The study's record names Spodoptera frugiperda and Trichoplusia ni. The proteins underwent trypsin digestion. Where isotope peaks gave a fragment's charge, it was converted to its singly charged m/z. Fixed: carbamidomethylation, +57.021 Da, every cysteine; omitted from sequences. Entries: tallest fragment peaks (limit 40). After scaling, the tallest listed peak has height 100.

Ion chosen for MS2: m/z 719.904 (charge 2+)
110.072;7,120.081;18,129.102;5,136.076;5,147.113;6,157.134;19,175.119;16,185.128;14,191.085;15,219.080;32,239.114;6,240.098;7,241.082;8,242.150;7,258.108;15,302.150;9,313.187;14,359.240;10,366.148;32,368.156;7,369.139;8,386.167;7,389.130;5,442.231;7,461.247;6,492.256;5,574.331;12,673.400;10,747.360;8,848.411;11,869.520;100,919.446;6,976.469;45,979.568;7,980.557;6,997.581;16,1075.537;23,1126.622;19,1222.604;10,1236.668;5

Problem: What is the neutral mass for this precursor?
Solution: The neutral mass is 1437.793 Da, from (m/z − 1.00728) × 2.

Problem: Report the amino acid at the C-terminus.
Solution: Arginine, i.e. R.

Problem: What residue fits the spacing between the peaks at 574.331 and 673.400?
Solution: The residue mass of valine (V) is 99.068, which matches the gap of 99.069.

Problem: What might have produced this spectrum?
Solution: ALQEQPVVLQASR (prob. 99%)

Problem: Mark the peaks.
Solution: y1 (175.119), y4 (461.247), y5 (574.331), y6 (673.400), y8 (869.520), y9 (997.581), y10 (1126.622), b2 (185.128), b3 (313.187), b4 (442.231), y9-H2O (979.568), y9-NH3 (980.557), y11-H2O (1236.668), a2 (157.134), int QE-H2O (240.098), int LQ (242.150), int QE (258.108), int QEQ-H2O (368.156), int QEQ (386.167)

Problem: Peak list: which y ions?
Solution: y1, y4, y5, y6, y8, y9 and y10.

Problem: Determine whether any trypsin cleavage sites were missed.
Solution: It has none.

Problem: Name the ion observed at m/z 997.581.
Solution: m/z 997.581 is identified as y9, representing the last 9 residues (QPVVLQASR), charge 1+.